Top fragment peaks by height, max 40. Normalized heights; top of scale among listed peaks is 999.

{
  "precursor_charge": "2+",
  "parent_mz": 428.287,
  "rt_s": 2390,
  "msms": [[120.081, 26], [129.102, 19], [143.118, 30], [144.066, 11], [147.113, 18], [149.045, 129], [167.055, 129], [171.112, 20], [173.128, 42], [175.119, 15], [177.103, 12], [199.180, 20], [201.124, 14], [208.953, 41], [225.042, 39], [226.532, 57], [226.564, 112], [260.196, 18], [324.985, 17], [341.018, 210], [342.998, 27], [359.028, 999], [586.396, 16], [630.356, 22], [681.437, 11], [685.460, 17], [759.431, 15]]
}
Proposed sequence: VAVVQVLK
Certainty: 0.90
Mods: none
Chemical formula: C40H74N10O10
Cleavages seen: 4 of 7
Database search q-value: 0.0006
Neutral mass: 854.559 Da
Marked peaks:
y1: 147.11
y2: 260.20
y5: 586.40
y6: 685.46
b2: 171.11
y1-H2O: 129.10
a2: 143.12

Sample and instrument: The sample derives from Fomitopsis pinicola. Cleaved with trypsin. Note that the instrument was Orbitrap Exploris 480.